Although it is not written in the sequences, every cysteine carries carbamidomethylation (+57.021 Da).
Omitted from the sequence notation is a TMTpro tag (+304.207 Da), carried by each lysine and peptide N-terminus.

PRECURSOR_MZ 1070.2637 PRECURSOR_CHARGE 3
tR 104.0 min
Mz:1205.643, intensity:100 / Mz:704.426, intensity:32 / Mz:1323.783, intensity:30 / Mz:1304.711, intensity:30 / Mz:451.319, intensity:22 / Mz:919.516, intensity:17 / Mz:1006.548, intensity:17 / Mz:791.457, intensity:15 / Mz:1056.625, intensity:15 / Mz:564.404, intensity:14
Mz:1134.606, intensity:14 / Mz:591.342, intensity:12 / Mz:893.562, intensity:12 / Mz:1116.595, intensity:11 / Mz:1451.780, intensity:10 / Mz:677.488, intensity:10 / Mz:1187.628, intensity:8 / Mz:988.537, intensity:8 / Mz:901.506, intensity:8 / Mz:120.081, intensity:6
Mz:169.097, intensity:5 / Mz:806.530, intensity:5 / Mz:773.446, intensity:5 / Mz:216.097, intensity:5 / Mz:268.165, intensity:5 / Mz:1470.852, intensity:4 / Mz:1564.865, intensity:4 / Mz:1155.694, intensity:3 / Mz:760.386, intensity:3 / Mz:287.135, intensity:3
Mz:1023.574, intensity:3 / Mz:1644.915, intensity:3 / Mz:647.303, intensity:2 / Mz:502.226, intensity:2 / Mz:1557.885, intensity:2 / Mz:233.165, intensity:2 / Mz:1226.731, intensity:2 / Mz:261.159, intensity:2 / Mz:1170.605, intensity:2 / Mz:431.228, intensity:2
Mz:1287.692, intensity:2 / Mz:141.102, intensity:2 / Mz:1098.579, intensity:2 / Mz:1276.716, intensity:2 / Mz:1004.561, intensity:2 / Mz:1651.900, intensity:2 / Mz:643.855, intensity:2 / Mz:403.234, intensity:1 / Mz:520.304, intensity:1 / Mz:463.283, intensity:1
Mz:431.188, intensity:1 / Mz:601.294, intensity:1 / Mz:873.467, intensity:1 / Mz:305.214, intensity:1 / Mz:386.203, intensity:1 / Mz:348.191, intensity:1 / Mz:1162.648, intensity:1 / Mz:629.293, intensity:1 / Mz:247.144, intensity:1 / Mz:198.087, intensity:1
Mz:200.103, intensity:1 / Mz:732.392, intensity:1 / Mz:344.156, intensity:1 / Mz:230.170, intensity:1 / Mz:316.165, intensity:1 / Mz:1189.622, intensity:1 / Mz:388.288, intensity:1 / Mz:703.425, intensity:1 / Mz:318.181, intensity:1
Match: GTGALSQSQAVFLSSFPAVYSELLK (confidence 99%)
Mods: only the fixed ones; Calculated monoisotopic mass: 3207.7677 Da; Error: +0.5 ppm; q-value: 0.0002; Species: Rattus norvegicus; Observed mass: 3207.769 Da
Annotation:
imm(F)	120.081
PA-CO internal	141.102
PA internal	169.097
SQ-H2O internal	198.087
QA internal	200.103
SQ internal	216.097
FL-CO internal	233.165
VF internal	247.144
FL internal	261.159
PAV internal	268.165
SQA internal	287.135
cleaved tag	305.214
FPA internal	316.165
AVF internal	318.181
QSQ internal	344.156
FLS internal	348.191
SQAV internal	386.203
SQSQ internal	431.188
PAVY internal	431.228
y1	451.319
b2	463.283
b3	520.304
y2	564.404
b4	591.342
PAVYSE internal	647.303
y3	677.488
b5	704.426
b6-H2O	773.446
b6	791.457
y4	806.530
y5	893.562
b7-H2O	901.506
b7	919.516
b8-H2O	988.537
b8	1006.548
y6	1056.625
b9-H2O	1116.595
b9	1134.606
y7	1155.694
b10-H2O	1187.628
b10	1205.643
y8	1226.731
a11	1276.716
b11-NH3	1287.692
b11	1304.711
y9	1323.783
b12	1451.780
y10	1470.852
y11	1557.885
b13	1564.865
y12	1644.915
b14	1651.900

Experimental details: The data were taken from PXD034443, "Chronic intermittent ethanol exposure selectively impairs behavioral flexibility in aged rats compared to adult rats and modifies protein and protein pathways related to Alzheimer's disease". Sample species: Rattus norvegicus. Sample details: material: hippocampus; time: aged (70 weeks old at start); tmt mix: ethanol gavage and water gavage rats; fraction: 16. Digest: trypsin. Data acquired on Q Exactive HF.